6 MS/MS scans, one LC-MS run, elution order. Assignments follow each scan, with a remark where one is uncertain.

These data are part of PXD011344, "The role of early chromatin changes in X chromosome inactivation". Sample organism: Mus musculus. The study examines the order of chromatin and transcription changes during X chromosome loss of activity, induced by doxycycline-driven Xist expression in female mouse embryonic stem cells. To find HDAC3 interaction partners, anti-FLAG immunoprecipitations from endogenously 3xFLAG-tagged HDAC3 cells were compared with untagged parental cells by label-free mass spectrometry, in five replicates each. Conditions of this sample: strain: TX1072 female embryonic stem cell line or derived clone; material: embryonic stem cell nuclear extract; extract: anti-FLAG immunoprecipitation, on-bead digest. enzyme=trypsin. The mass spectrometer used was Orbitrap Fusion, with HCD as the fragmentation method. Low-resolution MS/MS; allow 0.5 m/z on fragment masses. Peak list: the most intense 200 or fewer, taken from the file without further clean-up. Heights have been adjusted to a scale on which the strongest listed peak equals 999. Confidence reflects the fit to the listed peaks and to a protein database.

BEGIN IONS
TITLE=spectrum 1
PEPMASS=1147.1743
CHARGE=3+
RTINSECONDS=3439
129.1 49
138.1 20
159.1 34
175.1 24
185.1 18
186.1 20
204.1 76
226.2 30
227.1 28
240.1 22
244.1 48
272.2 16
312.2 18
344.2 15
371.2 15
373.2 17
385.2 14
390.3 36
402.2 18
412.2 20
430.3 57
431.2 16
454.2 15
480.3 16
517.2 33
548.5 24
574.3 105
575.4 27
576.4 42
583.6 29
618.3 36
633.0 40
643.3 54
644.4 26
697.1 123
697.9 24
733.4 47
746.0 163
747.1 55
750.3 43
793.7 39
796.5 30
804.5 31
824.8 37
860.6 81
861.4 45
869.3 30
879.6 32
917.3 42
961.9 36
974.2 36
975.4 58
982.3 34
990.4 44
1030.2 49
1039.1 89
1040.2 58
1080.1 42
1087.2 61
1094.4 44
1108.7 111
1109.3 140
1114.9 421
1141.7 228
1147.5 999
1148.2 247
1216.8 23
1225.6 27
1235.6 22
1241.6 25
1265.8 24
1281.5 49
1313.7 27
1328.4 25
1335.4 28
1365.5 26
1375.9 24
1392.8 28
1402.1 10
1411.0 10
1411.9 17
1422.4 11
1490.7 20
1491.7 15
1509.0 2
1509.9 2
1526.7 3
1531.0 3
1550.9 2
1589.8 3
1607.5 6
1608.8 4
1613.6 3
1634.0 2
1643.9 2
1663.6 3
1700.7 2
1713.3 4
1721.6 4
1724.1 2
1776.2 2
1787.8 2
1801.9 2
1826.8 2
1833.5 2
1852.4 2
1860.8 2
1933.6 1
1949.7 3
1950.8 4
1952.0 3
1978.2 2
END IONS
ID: DKWSTDQEDGSDQDLAGTPELGPQKS[Phospho]PSWGK
Reliability: 0.98
Elemental formula: C143H216N39O58P
Protein match: Protein cordon-bleu (Cobl, Q5NBX1)
Fragment annotation: 1114.9 parent-H3PO4^3, 746.0 y13^2, 1109.3 y30^3, 697.1 y13-H3PO4^2, 574.3 y5, 860.6 y16^2 or y24^3, 204.1 y2, 1087.2 y20-H2O^2, 430.3 b3, 643.3 y6-H3PO4, 129.1 y1-H2O, 244.1 b2, 733.4 b6, 990.4 b8, 1094.4 y9, 917.3 y17^2, 576.4 y10^2, 633.0 y11^2, 824.8 y15^2, 618.3 b5, 390.3 y3, 159.1 imm. W, 517.2 b4, 804.5 b14^2, 796.5 y14^2, 869.3 y7, 226.2 b2-H2O, 1392.8 y13-H3PO4, 1225.6 y23^2, 575.4 y5+i, 644.4 y6-H3PO4+i, 412.2 b3-H2O, 1490.7 y13, 186.1 y2-H2O, 402.2 a3, 373.2 y3-NH3, 1411.9 y26^2, 431.2 b3+i, 1491.7 y13+i, 371.2 y6^2, 1550.9 y15-H3PO4

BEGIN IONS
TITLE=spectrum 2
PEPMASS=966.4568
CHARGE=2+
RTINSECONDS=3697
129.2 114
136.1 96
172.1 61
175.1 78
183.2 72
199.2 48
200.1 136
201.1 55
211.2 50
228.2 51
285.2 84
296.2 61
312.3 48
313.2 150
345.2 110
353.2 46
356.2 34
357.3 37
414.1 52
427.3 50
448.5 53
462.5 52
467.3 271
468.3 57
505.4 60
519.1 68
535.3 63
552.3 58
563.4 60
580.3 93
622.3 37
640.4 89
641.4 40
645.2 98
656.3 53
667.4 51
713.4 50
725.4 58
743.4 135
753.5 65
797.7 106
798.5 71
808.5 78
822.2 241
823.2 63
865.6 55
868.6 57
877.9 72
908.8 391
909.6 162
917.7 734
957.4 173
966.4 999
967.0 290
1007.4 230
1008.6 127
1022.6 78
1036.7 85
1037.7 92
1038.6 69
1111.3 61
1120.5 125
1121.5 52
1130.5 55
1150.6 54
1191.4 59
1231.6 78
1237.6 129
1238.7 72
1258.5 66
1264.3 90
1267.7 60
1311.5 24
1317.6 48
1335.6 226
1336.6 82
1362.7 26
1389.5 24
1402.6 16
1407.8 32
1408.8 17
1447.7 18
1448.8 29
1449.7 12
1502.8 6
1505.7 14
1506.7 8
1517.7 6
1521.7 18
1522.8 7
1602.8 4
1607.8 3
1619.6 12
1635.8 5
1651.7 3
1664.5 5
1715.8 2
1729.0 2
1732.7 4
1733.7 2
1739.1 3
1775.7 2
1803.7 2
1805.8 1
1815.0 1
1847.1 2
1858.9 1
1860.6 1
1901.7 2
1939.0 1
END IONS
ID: QALNGLSQLTYSSGS[Phospho]PTK
Reliability: 0.95
Elemental formula: C79H131N22O32P
Protein match: Uveal autoantigen with coiled-coil domains and ankyrin repeats (Uaca, Q8CGB3)
Fragment annotation: 917.7 parent-H3PO4^2, 467.3 b5-NH3, 1007.4 y9, 1335.6 y12, 957.4 parent-H2O^2, 313.2 b3, 200.1 b2, 743.4 y7, 1237.6 y12-H3PO4, 1120.5 y10, 129.2 y1-H2O, 345.2 y3, 645.2 y7-H3PO4, 136.1 imm. Y, 580.3 b6-NH3, 285.2 a3, 1336.6 y12+i, 1022.6 y10-H3PO4, 808.5 y8-H3PO4, 1231.6 y11-NH3, 1238.7 y12-H3PO4+i, 183.2 b2-NH3, 753.5 y14^2, 172.1 a2, 296.2 b3-NH3, 468.3 b5-NH3+i, 1150.6 y11-H3PO4, 656.3 y6, 1121.5 y10+i, 414.1 y4-H3PO4, 667.4 b7-NH3, 427.3 b4, 1317.6 y12-H2O, 1407.8 y14-H3PO4, 1448.8 y13, 1521.7 y15-H3PO4, 1408.8 y14-H3PO4+i, 1402.6 b14-H2O, 1449.7 y13+i, 1522.8 y15-H3PO4+i

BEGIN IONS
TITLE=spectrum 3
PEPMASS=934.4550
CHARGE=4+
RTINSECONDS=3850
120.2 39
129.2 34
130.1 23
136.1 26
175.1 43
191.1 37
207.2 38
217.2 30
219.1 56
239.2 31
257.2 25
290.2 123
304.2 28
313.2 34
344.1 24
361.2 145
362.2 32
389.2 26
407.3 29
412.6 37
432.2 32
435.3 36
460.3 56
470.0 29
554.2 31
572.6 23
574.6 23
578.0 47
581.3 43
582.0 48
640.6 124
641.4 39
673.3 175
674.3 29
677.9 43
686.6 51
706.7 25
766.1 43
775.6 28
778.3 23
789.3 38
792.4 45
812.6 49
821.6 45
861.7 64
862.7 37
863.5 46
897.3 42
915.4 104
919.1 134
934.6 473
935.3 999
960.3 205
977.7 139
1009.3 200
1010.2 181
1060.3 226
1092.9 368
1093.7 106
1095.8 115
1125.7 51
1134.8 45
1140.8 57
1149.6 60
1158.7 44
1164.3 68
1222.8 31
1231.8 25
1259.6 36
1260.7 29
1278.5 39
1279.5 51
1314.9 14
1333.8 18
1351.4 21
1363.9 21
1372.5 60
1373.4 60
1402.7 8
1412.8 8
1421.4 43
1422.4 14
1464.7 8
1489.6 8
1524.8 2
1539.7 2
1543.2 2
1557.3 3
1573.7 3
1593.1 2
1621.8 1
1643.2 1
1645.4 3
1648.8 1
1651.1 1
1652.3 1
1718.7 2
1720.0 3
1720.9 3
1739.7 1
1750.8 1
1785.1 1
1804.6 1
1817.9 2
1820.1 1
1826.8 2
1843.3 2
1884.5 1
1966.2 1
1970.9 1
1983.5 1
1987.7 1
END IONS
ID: AFAAVPTVHPPENSATQPPTPGPAAS[Phospho]PEQLSFRER
Reliability: 0.65
Other possibilities: AFAAVPTVHPPENSATQPPT[Phospho]PGPAASPEQLSFRER, 0.15
Fragment annotation (best match): 1092.9 y30^3 or y31-H3PO4^3, 1060.3 y29^3, 960.3 y18-H3PO4^2 or y17^2, 1009.3 y18^2, 673.3 y18^3, 361.2 b4, 640.6 y18-H3PO4^3 or y17^3, 290.2 b3, 915.4 y26-H3PO4^3 or y25^3, 861.7 y15^2, 1149.6 y32^3, 219.1 b2, 1125.7 y31^3, 812.6 y15-H3PO4^2, 1421.4 y26^2, 175.1 y1, 581.3 y9^2, 120.2 imm. F, 191.1 a2, 1259.6 y23^2, 362.2 b4+i, 304.2 y2, 1363.9 y25-H2O^2, 1464.7 b29^2

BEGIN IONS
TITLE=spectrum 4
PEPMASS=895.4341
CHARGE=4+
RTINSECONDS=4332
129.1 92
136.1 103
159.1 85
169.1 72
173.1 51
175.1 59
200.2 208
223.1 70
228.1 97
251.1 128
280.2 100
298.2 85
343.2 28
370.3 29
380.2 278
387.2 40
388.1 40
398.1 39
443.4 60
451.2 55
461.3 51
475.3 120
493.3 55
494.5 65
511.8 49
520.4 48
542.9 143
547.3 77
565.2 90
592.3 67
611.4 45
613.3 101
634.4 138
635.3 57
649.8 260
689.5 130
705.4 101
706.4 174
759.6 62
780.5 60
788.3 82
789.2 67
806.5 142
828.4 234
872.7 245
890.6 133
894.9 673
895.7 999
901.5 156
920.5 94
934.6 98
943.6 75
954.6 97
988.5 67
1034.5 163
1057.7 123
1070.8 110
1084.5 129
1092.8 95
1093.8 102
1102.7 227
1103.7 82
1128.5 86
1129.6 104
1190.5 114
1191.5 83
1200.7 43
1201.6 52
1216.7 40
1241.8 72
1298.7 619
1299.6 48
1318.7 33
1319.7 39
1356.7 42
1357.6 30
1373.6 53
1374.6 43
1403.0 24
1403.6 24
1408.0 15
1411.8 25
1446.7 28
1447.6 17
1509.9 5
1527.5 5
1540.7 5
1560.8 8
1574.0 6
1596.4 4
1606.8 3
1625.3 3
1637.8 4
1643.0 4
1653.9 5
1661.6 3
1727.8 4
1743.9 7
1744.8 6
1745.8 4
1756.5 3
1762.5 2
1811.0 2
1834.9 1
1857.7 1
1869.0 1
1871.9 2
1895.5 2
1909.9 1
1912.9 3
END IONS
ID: NIPGFNNSGNISSAPVTYPSIGAQGVNNTASGNNSR picked at isotope +2
Reliability: 0.80
Fragment annotation: 872.7 y18^2, 1102.7 y22^2, 200.2 a2, 1034.5 y10, 901.5 b9, 806.5 y8, 634.4 y6, 890.6 parent-H2O^4, 1190.5 y12, 136.1 imm. Y, 1093.8 y22-H2O^2, 705.4 y7, 228.1 b2, 920.5 y9, 1128.5 b11, 1191.5 y12+i, 547.3 y5, 780.5 y16^2, 175.1 y1, 635.3 y6+i, 451.2 b9^2, 1373.6 b14, 1374.6 b14+i, 1356.7 b14-NH3, 1318.7 y13, 1357.6 b14-NH3+i, 1446.7 y15, 1447.6 y15+i, 1743.9 y18, 1744.8 y18+i

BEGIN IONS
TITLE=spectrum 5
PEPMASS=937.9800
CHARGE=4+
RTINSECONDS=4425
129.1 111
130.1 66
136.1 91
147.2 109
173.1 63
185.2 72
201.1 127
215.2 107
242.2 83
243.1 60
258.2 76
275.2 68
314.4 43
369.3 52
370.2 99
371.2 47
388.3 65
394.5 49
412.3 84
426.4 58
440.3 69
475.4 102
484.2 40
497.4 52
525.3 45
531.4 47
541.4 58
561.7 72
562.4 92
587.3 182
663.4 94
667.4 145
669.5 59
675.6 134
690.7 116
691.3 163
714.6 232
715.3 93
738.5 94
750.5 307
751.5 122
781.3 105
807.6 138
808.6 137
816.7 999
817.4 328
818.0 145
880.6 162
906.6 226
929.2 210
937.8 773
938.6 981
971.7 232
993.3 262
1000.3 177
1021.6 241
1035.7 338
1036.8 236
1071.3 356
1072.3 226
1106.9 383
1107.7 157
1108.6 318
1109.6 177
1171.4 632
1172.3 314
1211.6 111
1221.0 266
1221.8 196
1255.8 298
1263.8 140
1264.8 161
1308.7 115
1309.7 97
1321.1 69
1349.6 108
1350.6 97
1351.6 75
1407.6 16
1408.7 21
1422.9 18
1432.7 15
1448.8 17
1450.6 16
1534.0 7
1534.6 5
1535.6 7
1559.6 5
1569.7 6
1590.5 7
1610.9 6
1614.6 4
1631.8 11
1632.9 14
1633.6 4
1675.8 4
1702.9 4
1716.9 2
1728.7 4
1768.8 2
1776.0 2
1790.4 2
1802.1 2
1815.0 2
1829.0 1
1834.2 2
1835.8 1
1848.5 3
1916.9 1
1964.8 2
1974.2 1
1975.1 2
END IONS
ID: LPTKPETSFEEGDGRAILGAAAEVSLSDGVSTSSLQK picked at isotope +1
Reliability: 0.98
Elemental formula: C160H263N43O60
Protein match: Liprin-beta-1 (Ppfibp1, Q8C8U0)
Fragment annotation: 1171.4 b23^2, 1106.9 b22^2, 1071.3 b21^2, 1035.7 b20^2, 1108.6 y11, 750.5 y7, 1221.0 b24^2, 1021.6 y10, 714.6 b21^3, 971.7 b18^2, 906.6 y9, 1221.8 y12, 1000.3 b19^2 or b30^3, 1109.6 y11+i, 667.4 b19^3, 751.5 y7+i, 1308.7 y13, 129.1 y1-H2O or y2-H2O^2, 147.2 y1, 781.3 b23^3, 475.4 y4, 663.4 y6, 738.5 b22^3, 562.4 y5, 258.2 y2-NH3, 440.3 b4, 1321.1 b26^2, 275.2 y2, 388.3 y3, 1829.0 b17

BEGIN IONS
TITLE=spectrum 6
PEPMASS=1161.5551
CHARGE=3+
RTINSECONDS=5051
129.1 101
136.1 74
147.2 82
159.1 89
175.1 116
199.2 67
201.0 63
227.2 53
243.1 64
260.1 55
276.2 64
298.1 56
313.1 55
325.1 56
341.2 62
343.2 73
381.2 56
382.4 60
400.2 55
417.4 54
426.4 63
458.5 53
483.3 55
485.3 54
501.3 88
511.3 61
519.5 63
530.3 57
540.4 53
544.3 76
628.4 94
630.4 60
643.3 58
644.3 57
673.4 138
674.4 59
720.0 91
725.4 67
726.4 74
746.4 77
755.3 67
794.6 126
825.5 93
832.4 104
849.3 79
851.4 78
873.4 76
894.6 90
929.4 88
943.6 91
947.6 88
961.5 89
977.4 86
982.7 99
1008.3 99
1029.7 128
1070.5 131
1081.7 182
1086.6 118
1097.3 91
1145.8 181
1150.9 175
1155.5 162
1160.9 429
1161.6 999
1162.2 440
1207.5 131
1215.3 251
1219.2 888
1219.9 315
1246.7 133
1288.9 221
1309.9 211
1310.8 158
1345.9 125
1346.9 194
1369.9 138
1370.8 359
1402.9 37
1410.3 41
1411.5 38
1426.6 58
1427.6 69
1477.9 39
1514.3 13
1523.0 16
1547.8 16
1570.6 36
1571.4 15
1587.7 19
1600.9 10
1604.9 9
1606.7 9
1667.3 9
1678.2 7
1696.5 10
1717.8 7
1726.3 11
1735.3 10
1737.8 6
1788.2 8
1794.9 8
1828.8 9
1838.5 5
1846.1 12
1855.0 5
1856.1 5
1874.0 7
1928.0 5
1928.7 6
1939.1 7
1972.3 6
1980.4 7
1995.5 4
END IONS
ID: SPGTWTIYFEGADYESHLMRENAELAQPLR picked at isotope +1
Reliability: 0.65
Other possibilities: SPGTWTIYFEGADYESHLMREN[Deamidated]AELAQPLR, 0.15; SPGTWTIYFEGADYESHLMRENAELAQ[Deamidated]PLR, 0.05
Protein match: Afadin (Afdn, Q9QZQ1)
Fragment annotation (best match): 1215.3 y21^2, 1288.9 y22^2, 1150.9 y20^2, 1155.5 parent-H2O^3, 1369.9 y23^2, 1086.6 y18^2, 175.1 y1, 159.1 imm. W, 501.3 a5, 929.4 b24^3, 947.6 y16^2, 136.1 imm. Y, 343.2 b4, 1427.6 y12, 725.4 b7-H2O, 511.3 b5-H2O, 630.4 b6, 1426.6 y24^2, 325.1 b4-H2O, 1717.8 b15